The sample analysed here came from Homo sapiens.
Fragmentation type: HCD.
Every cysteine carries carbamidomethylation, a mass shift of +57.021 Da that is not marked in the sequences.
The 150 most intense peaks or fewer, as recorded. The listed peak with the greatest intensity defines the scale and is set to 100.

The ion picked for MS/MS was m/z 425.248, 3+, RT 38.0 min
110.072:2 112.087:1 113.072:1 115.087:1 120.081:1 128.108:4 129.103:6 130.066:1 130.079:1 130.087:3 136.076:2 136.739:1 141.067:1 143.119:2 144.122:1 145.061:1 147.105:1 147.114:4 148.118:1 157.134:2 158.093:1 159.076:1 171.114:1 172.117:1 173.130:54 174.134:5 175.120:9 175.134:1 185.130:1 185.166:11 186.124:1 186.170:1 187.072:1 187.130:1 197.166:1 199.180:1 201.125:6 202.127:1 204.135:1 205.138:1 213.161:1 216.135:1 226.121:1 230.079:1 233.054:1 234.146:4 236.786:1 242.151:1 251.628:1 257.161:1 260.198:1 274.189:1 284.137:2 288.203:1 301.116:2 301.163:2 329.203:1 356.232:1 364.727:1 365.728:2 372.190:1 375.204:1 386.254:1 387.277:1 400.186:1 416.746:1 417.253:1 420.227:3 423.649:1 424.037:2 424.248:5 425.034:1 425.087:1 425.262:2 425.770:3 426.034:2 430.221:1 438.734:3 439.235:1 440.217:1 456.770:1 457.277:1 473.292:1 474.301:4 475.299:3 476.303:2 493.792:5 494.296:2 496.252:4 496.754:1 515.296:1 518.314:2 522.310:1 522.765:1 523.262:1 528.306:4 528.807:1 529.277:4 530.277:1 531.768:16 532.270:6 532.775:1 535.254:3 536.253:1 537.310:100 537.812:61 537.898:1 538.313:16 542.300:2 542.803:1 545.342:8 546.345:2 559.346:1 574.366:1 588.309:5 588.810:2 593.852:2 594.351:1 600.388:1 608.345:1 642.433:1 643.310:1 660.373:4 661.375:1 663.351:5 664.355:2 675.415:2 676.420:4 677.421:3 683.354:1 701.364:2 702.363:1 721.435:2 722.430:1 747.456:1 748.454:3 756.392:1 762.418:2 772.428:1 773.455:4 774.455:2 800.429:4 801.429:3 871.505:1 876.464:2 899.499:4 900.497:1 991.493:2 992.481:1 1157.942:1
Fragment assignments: 175.120 (y(1)), 274.189 (y(2)), 187.130 (y(3)^2), 474.301 (y(4)), 545.342 (y(5)), 660.373 (y(6)), 773.455 (y(7)), 493.792 (y(9)^2), 537.310 (y(10)^2), 593.852 (y(11)^2), 201.125 (b(2)), 800.429 (b(8)), 158.093 (y(1)-NH3), 257.161 (y(2)-NH3), 356.232 (y(3)-NH3), 456.770 (y(8)-NH3^2), 528.306 (y(10)-H2O^2), 173.130 (a(2)), 145.061 (int SG), 159.076 (int DA-CO), 187.072 (int DA), 301.163 (int SGR), 112.087 (imm(R-NH3)), 174.134 (a(2) isotope), 202.127 (b(2) isotope), 494.296 (y(9)^2 isotope), 528.807 (y(10)-H2O^2 isotope), 537.812 (y(10)^2 isotope), 538.313 (y(10)^2 2nd isotope), 546.345 (y(5) isotope), 594.351 (y(11)^2 isotope), 661.375 (y(6) isotope), 774.455 (y(7) isotope), 801.429 (b(8) isotope)
Proposed sequence: SISGRIDATVVR
Confidence: 99%
Could also be: none found
Formula: C53H96N18O18
Explained intensity: 61%
Bonds covered: 10 of 11
Protein: CUB domain-containing protein 1 (CDCP1, Q9H5V8)
Taxon: Homo sapiens